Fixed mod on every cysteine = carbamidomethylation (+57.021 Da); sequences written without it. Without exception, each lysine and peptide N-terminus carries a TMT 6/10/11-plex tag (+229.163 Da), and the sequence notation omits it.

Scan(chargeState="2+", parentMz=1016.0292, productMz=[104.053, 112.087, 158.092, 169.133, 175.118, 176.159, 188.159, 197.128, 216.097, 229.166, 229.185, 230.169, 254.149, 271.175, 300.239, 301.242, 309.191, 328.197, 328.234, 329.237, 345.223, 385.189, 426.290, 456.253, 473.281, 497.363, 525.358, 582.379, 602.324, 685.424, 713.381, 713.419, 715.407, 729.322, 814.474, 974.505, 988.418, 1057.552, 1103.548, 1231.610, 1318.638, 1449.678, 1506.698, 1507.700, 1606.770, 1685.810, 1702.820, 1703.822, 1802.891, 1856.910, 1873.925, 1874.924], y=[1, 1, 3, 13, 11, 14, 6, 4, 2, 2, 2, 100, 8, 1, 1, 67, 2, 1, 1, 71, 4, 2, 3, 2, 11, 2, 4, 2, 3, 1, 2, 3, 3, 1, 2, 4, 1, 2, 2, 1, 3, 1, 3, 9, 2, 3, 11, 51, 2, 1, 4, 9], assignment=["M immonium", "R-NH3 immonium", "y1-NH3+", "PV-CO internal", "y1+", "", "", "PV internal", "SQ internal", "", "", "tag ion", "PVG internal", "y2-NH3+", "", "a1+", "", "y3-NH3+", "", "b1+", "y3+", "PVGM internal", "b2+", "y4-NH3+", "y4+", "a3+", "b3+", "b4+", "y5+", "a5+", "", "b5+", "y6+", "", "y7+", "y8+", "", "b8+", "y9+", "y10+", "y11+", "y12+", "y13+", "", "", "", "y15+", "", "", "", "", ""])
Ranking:
- VPVGMSQECVLEQGLR (99%)
Modifications: only the fixed ones
Error: -2.6 ppm
Matched intensity: 76%
Backbone bonds with an ion: 14 of 15
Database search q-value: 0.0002
Protein match: FAS1 domain-containing protein (NEMVEDRAFT_v1g238669, A7RJ38)
Residues: 64-79
Organism: Nematostella vectensis
Order taken from the database: G14-L15

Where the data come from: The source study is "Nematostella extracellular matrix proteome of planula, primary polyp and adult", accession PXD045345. Sampled organism(s): Nematostella vectensis. Sample conditions: material: decellularized mesoglea (extracellular matrix). Digestion protease: trypsin. Spectrometer: Q Exactive.